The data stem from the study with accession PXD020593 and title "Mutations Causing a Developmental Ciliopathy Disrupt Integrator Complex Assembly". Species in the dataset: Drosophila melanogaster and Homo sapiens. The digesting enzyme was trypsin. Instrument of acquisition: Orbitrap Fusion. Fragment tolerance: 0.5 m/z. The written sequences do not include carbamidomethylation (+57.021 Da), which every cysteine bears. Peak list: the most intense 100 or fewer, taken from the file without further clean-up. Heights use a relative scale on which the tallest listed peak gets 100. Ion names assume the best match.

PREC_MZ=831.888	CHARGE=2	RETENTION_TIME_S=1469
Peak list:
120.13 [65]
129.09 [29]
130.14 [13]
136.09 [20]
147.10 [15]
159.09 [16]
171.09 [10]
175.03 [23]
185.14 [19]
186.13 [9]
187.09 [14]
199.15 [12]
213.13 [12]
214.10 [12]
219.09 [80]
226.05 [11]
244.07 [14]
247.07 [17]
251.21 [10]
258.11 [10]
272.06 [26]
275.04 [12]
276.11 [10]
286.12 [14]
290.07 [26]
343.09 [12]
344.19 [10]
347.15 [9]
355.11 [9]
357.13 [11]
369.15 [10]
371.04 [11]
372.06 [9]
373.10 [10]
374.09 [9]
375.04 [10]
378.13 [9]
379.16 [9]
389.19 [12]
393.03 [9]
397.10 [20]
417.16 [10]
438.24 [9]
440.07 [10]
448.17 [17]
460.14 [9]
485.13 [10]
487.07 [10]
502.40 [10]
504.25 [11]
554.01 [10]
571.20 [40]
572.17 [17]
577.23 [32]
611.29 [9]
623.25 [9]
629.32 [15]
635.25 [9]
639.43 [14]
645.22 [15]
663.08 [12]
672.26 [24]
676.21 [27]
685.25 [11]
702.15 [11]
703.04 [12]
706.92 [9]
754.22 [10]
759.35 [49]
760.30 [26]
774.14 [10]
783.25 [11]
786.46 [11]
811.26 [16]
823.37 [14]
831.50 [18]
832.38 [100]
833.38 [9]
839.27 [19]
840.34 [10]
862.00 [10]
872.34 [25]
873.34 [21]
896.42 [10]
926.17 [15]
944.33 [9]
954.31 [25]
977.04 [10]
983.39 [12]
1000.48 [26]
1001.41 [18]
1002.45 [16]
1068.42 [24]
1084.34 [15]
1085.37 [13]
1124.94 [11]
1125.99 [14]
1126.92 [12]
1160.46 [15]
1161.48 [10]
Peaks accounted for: y6 759.35, y4 571.20, b2 290.07, b2-H2O 272.06, y9 1000.48, y6 M+1 760.30, y7 872.34, y5 672.26, y1 175.03, y9 M+1 1001.41, y4 M+1 572.17, imm. W 159.09, b5-H2O 645.22, y10 1160.46, b5 663.08, b3 389.19, y2-H2O 343.09, b3-H2O 371.04, b6-H2O 702.15, b4-H2O 485.13, b7-NH3 774.14, y10 M+1 1161.48
Match: ECVNCGAISTPLWR 99%
PTMs: only the fixed ones; Explained intensity: 26%; Bonds covered: 9 of 13; Stretches of unproven order: E1-C2, G6-A7, P11-W13